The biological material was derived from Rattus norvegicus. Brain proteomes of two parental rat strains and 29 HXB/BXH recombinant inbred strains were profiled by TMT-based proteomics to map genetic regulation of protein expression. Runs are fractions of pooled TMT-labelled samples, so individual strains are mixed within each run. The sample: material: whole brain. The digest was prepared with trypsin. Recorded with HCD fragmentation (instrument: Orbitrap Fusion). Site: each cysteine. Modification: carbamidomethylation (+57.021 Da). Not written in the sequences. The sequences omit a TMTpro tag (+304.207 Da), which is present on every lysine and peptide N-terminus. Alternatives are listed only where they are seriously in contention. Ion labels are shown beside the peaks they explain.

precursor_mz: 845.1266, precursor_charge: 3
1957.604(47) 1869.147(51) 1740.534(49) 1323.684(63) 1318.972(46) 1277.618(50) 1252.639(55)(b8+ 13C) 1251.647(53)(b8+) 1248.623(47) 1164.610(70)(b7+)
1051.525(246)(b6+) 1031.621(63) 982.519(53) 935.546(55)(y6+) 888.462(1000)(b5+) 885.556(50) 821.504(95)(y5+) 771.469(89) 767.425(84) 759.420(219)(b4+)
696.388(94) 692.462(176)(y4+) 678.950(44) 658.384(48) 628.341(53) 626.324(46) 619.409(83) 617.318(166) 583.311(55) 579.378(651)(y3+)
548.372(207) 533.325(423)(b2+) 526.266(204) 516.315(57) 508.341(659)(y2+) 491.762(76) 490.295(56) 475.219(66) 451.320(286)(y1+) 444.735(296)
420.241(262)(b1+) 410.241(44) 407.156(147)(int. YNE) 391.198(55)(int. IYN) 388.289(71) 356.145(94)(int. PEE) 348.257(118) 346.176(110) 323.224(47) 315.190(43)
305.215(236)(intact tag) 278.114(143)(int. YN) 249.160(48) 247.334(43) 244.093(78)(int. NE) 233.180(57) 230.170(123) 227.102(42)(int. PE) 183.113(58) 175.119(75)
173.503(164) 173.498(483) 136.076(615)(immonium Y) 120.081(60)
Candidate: DLPEEYLSAIYNEIAGK
P(correct): 99%
Modifications: only the fixed ones
Formula: C103[13C]14H183N21[15N]4O36
Calculated mass: 2532.3609 Da
Precursor error: -1.1 ppm
Backbone bonds with an ion: 13 of 16
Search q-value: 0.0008
Observed mass: 2532.358 Da
Order taken from the database: P3-E4, A9-Y11